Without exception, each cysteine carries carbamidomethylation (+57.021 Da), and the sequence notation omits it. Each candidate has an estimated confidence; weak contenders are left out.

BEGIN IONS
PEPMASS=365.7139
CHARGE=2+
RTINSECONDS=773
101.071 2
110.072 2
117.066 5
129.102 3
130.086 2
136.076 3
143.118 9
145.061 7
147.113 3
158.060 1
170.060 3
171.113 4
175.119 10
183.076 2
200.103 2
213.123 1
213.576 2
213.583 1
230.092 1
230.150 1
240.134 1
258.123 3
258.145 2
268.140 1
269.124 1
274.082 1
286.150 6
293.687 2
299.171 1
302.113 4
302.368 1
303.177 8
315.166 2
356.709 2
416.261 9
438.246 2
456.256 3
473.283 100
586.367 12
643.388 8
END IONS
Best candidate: SGIGIQR - 99%
Molecular formula: C30H55N11O10
Monoisotopic mass: 729.4133 Da
Share of listed intensity explained: 83%
Bond coverage: 6 of 6
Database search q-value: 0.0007
Precursor neutral mass: 729.413 Da
Cleavage: one end was not made by the enzyme
Order not fixed by the main ion series: none
Ion assignments: 175.119 [y1] | 303.177 [y2] | 416.261 [y3] | 473.283 [y4] | 586.367 [y5] | 293.687 [y5(2+)] | 643.388 [y6] | 145.061 [b2] | 258.145 [b3] | 315.166 [b4] | 286.150 [y2-NH3] | 456.256 [y4-NH3] | 240.134 [b3-H2O] | 117.066 [a2] | 230.150 [a3] | 356.709 [precursor-H2O(2+)] | 143.118 [int. GI-CO] | 171.113 [int. GI] | 299.171 [int. GIQ] | 101.071 [immonium Q]

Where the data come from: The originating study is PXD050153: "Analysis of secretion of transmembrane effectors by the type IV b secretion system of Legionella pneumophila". Sample from Legionella pneumophila. The sample was digested using trypsin. Acquisition details: instrument Q Exactive, fragmentation HCD.